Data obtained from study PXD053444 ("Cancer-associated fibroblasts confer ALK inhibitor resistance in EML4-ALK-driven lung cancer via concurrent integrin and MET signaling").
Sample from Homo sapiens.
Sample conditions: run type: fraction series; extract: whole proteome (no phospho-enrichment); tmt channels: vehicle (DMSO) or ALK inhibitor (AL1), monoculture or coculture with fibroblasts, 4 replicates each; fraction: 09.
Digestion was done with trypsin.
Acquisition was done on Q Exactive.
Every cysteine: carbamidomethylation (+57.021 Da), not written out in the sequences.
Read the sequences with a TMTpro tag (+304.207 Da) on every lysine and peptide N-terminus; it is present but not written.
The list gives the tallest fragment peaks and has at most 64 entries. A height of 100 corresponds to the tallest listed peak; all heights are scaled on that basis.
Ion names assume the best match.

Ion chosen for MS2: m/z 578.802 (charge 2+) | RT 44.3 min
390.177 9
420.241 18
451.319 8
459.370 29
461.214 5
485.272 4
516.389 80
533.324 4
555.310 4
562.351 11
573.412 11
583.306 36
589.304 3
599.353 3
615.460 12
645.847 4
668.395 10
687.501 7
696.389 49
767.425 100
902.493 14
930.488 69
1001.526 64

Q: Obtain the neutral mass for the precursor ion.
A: Evaluating 2 × (m/z − 1.00728) gives 1155.589 Da.

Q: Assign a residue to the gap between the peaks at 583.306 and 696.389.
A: Gap of 113.083 observed, consistent with residue mass 113.084 for leucine or isoleucine (L/I).

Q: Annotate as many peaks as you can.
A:
ion	m/z
y_3	390.177
y_4	461.214
b_1	420.241
b_2	583.306
b_3	696.389
b_4	767.425
b_5	930.488
b_6	1001.526
a_2	555.310
a_3	668.395
a_5	902.493

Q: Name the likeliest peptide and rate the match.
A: DYIAYAH (99%)

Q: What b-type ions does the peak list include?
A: b1, b2, b3, b4, b5 and b6.

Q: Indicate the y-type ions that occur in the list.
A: y3 and y4.

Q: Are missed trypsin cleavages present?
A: Zero.

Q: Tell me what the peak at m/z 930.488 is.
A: m/z 930.488, ion b_5, the first 5 residues (DYIAY), charge 1+.